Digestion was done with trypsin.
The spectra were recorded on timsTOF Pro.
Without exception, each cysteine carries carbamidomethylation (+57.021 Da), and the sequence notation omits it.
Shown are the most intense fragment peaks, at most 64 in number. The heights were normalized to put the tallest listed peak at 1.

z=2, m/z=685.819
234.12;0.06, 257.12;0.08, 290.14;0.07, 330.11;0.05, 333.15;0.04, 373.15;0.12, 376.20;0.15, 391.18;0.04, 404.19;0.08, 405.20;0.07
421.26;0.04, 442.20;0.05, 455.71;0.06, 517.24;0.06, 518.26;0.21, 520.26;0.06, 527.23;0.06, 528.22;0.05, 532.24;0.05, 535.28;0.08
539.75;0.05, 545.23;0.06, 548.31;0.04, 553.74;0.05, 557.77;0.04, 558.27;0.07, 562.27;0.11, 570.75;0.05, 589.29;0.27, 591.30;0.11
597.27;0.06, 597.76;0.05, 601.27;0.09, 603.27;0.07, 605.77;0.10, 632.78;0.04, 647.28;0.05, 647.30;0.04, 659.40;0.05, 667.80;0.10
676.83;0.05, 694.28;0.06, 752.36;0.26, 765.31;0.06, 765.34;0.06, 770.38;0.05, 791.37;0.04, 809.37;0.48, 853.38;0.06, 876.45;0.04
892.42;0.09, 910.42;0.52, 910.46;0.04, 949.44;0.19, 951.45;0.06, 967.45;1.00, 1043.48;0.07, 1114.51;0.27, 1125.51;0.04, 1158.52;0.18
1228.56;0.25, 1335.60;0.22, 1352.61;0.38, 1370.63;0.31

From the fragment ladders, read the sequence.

The precursor at m/z 685.819, charge 2+, has a neutral mass of 1369.623 Da.

In the y series, reading runs from the C-terminus and begins at water plus a proton (19.018):
y2 290.14: +271.12 = possibly D + R
y4 518.26: +228.12 = possibly D + L/I, or E + V
y5 589.29: +71.03 = A
y6 752.36: +163.07 = Y
y7 809.37: +57.01 = G
y8 910.42: +101.05 = T
y9 967.45: +57.03 = G
y10 1114.51: +147.06 = F
y11 1228.56: +114.05 = N
The whole peptide (MH+) lies 142.07 above the last y ion, matching a mass that would fit A + A

b series from the N-terminal end, starting value H+ (1.007):
b ion 257.12: +256.11 = a mass that would fit Q + Q
b ion 404.19: +147.07 = F
b ion 562.27: +158.08 = possibly A + S, or G + T
b ion 853.38: +291.11 = possibly Q + Y

From these steps alone: [gap 142.07]NFGTGYA[gap 228.12][gap 271.12].

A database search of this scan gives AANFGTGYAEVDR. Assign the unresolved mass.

142.07: AA, 142.074 by calculation
228.12: EV, 228.111 by calculation
271.12: DR, 271.128 by calculation
Whole peptide: calculated 1369.626 Da, measured 1369.623.

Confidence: 99%
Fragment annotation:
967.45,y9
910.42,y8
809.37,y7
1370.63,parent
589.29,y5
1114.51,y10
752.36,y6
1228.56,y11
518.26,y4
949.44,y9-18
376.20,a4
562.27,b6
605.77,y11-18^2
892.42,y8-18
601.27,b7-18
404.19,b4
257.12,b3
290.14,y2
545.23,b6-17
853.38,b9
765.31,b8-17
791.37,y7-18
557.77,y10^2